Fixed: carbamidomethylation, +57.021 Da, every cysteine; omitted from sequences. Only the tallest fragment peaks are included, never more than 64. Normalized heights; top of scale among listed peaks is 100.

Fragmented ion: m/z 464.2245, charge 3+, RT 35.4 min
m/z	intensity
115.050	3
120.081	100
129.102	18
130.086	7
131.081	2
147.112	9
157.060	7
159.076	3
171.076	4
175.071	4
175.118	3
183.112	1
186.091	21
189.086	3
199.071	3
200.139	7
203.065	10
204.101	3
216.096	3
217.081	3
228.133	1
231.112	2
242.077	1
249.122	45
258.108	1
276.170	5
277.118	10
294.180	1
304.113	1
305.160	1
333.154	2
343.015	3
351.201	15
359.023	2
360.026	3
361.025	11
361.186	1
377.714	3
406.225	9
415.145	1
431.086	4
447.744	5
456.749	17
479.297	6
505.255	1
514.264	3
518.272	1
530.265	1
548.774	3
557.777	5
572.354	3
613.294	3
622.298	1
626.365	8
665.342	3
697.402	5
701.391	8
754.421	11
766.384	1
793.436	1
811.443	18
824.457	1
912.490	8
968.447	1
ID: FESDTGGAFKGFK (99%)
Elemental formula: C64H91N15O20 | Calculated mass: 1389.6565 Da | Precursor error: -3.5 ppm | Observed mass: 1389.652 Da
Ion assignments: 147.112 -> y1; 294.180 -> y2; 351.201 -> y3; 479.297 -> y4; 626.365 -> y5; 697.402 -> y6; 754.421 -> y7; 377.714 -> y7^2; 811.443 -> y8; 406.225 -> y8^2; 912.490 -> y9; 456.749 -> y9^2; 514.264 -> y10^2; 557.777 -> y11^2; 622.298 -> y12^2; 277.118 -> b2; 129.102 -> y1-18; 130.086 -> y1-17; 276.170 -> y2-18; 447.744 -> y9-18^2; 505.255 -> y10-18^2; 548.774 -> y11-18^2; 613.294 -> y12-18^2; 249.122 -> a2; 115.050 -> internal GG; 131.081 -> internal TG-28; 159.076 -> internal TG; 175.071 -> internal SD-28; 189.086 -> internal ES-28; 199.071 -> internal ES-18; 203.065 -> internal SD; 216.096 -> internal TGG; 217.081 -> internal ES; 304.113 -> internal SDT; 333.154 -> internal GGAF; 120.081 -> Imm-F

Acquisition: The sample is from Homo sapiens. Peptide fragmentation: HCD.